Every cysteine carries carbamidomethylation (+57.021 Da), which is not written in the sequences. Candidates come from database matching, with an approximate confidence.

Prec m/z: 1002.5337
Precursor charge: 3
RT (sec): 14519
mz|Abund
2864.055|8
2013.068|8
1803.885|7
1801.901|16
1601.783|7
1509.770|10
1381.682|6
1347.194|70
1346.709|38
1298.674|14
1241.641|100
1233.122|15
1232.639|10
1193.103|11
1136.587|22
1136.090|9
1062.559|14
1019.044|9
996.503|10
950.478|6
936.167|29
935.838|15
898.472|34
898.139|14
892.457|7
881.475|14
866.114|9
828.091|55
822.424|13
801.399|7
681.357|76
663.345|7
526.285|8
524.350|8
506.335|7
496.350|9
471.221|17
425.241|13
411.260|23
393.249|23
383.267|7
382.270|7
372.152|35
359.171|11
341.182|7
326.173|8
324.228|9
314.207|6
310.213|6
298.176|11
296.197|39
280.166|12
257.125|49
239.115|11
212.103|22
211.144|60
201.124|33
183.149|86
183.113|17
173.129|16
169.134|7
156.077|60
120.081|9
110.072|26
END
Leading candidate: ISLPLPNFSSLNLRETNLDSLPLVDTH
Conf.: near certain
Modifications: none | Precursor mass error: -2.6 ppm | Precursor neutral mass: 3004.579 Da | Order taken from the database: I1-S2, S10-L18, S20-L21, P22-L23
Peak identities:
- immonium H, 110.072
- immonium F, 120.081
- y1, 156.077
- a2, 173.129
- b2-H2O, 183.113
- int(LP-CO), 183.149
- b2, 201.124
- int(LP), 211.144
- int(PN), 212.103
- y2-H2O, 239.115
- y2, 257.125
- int(SLP-H2O), 280.166
- b3-H2O, 296.197
- int(SLP), 298.176
- int(PLV), 310.213
- b3, 314.207
- int(LPL), 324.228
- y6++, 341.182
- int(PNF), 359.171
- y3, 372.152
- a4, 383.267
- b4-H2O, 393.249
- b4, 411.260
- int(PLVD), 425.241
- y4, 471.221
- a5, 496.350
- b5-H2O, 506.335
- b5, 524.350
- int(PLVDT), 526.285
- y6-H2O, 663.345
- y6, 681.357
- y8, 881.475
- y24+++, 898.139
- y24+++ M+1, 898.472
- y25+++, 935.838
- y25+++ M+1, 936.167
- y9, 996.503
- y18++, 1019.044
- y19++, 1062.559
- y20++, 1136.090
- y20++ M+1, 1136.587
- y21++, 1193.103
- y22-H2O++, 1232.639
- y22-NH3++, 1233.122
- y22++, 1241.641
- y24++, 1346.709

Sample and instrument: Organism(s): Homo sapiens. Recorded for this sample: material: cells; extract: HLA class I bound peptides (immunoprecipitation); fraction: SCX fraction 2. The spectra were recorded with HCD fragmentation.